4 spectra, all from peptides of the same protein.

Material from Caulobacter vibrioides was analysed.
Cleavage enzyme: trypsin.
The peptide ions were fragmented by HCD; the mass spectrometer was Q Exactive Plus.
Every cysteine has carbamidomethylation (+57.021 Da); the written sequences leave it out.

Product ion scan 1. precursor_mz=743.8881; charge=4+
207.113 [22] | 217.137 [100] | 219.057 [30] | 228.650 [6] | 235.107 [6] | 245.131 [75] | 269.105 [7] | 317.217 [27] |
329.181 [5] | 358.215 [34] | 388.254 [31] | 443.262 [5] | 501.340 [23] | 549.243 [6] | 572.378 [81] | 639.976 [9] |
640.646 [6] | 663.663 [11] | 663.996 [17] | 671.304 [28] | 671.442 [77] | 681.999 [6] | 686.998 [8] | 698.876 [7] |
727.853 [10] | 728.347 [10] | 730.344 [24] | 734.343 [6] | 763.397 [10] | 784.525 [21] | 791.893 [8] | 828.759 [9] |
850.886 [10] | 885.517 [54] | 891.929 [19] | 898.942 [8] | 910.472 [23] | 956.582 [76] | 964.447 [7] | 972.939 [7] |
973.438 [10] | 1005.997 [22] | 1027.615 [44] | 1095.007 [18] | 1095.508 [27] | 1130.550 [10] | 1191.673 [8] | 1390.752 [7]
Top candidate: MLLMHSNNREDIKEAYAGDIVALAGLK
Posterior probability: 99%
Marked peaks: 217.137 (a2+), 572.378 (y6+), 671.442 (y7+), 956.582 (y10+), 245.131 (b2+), 1027.615 (y11+), 358.215 (b3+), 388.254 (y4+), 671.304 (b11++), 1095.508 (b19++ iso1), 317.217 (y3+), 730.344 (b19+++), 501.340 (y5+), 207.113 (AY-CO internal), 784.525 (y8+), 891.929 (b15++), 1095.007 (b19++), 727.853 (b12++), 828.759 (y23+++), 791.893 (b13++), 964.447 (b16-H2O++), 1390.752 (y14+), 269.105 (MH internal), 235.107 (AY internal), 329.181 (KEA internal)

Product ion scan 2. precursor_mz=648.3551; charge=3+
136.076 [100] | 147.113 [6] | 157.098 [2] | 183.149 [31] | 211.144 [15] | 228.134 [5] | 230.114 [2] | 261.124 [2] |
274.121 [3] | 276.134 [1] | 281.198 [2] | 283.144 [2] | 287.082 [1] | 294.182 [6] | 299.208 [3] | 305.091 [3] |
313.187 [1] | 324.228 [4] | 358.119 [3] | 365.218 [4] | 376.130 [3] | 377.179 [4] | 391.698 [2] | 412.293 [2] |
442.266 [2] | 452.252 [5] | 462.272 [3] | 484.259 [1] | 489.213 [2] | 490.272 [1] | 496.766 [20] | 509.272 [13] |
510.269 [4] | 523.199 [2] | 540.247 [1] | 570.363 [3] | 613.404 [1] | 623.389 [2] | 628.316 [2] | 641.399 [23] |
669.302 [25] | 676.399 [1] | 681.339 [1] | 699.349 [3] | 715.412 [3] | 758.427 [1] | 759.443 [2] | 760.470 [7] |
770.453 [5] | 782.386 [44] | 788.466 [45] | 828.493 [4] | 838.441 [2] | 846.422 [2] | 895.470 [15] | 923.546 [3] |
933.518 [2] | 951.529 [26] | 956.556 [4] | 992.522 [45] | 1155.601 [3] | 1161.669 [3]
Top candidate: KAVLTGAFYPILCGSAFK
Posterior probability: 99%
Marked peaks: 136.076 (Imm-Y), 788.466 (b8+), 992.522 (y9+), 782.386 (y7+), 183.149 (PI-CO internal), 951.529 (b9+), 669.302 (y6+), 641.399 (b7+), 496.766 (y9++), 895.470 (y8+), 211.144 (PI internal), 509.272 (y5+), 760.470 (a8+), 294.182 (y2+), 147.113 (y1+), 770.453 (b8-H2O+), 452.252 (y4+), 365.218 (y3+), 324.228 (PIL internal), 377.179 (TGAF internal), 1161.669 (b11+), 274.121 (LC internal), 570.363 (b6+), 376.130 (CGSA internal), 299.208 (b3+), 1155.601 (y10+), 305.091 (CGS internal), 412.293 (b4+), 933.518 (b9-H2O+), 628.316 (PILCGS internal), 281.198 (b3-H2O+), 391.698 (y7++), 230.114 (TGA internal), 623.389 (b7-H2O+), 261.124 (YP internal), 287.082 (CGS-H2O internal), 613.404 (a7+), 484.259 (PILC internal), 276.134 (GAF internal)

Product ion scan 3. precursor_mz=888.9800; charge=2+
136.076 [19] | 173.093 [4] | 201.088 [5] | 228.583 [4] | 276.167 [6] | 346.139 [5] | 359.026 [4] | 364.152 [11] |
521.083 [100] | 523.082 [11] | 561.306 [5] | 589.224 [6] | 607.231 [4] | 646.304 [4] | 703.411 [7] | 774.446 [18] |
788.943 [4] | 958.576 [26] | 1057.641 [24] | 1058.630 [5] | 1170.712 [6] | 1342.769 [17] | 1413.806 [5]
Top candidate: EAYAGDIVALAGLKETR
Posterior probability: 99%
Marked peaks: 958.576 (y9+), 1057.641 (y10+), 136.076 (Imm-Y), 774.446 (y7+), 1342.769 (y13+), 364.152 (b3+), 703.411 (y6+), 1170.712 (y11+), 276.167 (y2+), 589.224 (b6-H2O+), 346.139 (b3-H2O+), 1413.806 (y14+), 201.088 (b2+), 607.231 (b6+), 788.943 (y15++), 173.093 (a2+)

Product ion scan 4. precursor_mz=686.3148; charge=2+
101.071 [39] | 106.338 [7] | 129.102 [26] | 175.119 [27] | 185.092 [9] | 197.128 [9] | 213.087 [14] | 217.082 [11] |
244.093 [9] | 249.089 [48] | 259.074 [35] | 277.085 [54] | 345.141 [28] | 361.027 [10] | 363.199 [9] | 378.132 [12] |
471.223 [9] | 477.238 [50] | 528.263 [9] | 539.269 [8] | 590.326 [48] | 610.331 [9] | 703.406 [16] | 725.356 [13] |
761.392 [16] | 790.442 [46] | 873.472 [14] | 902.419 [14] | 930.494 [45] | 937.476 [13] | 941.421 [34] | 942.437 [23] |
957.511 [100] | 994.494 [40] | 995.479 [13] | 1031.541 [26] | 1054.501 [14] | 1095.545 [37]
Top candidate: M(+15.99)ETGM(+15.99)SLLNSTR
Posterior probability: 99%
Marked peaks: 277.085 (b2+), 477.238 (y4+), 249.089 (a2+), 590.326 (y5+), 790.442 (y7+), 930.494 (y9-CH4SO+), 994.494 (y9+), 1095.545 (y10+), 259.074 (b2-H2O+), 175.119 (y1+), 1031.541 (y10-CH4SO+), 703.406 (y6+), 213.087 (b2-CH4SO+), 873.472 (y8-CH4SO+), 937.476 (y8+), 378.132 (b3+), 363.199 (y3+), 539.269 (y10-H2O++)

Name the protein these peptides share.
Elongation factor G (fusA, B8H414).

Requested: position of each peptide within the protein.
KAVLTGAFYPILCGSAFK (247-264), METGMSLLNSTR (335-346), MLLMHSNNREDIKEAYAGDIVALAGLK (355-381), EAYAGDIVALAGLKETR (368-384).

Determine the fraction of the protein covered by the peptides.
The coverage comes to 60 of 692 residues, or 9%.